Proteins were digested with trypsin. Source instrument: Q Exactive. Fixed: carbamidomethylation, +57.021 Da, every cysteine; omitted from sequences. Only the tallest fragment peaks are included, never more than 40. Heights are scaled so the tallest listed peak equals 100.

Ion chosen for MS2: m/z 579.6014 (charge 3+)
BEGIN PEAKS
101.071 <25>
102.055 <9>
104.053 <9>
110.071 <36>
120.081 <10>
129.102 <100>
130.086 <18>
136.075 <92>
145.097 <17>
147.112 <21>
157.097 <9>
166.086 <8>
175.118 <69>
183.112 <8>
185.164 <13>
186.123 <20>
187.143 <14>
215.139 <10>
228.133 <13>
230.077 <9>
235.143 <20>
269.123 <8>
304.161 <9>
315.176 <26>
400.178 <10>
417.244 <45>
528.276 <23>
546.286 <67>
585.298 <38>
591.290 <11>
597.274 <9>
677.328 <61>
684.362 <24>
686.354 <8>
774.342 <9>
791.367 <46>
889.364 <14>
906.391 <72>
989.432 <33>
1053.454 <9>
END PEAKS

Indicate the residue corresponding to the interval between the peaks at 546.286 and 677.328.
That is a gap of 131.042, so it matches methionine (M) (residue mass 131.040).

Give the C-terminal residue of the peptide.
Arginine (R)

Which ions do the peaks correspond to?
y1 +R	175.118
y2 +E	304.161
y3 +L	417.244
y4 +E	546.286
y5 +M	677.328
y6 +N	791.367
y7 +D	906.391
b2 +GK	186.123
b7	585.298
b8 +V	684.362
y4-H2O	528.276
y6-NH3	774.342
y7-NH3	889.364
y8-CH4SO	989.432
internal-GV-CO	129.102
internal-GV	157.097
internal-VGA	228.133
internal-DN	230.077
E immonium	102.055
M immonium	104.053

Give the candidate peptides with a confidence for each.
GKDGVGAVM[Oxidation]DNMELER - 0.99

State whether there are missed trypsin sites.
Missed sites: 1, after K2.

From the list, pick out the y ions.
y1, y2, y3, y4, y5, y6 and y7.

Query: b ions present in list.
b2, b7 and b8.

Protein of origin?
Elongation factor G (fusA, A0A1H9EMC1, Treponema bryantii), residues 43 to 58; number of other genes with the same peptide: 2.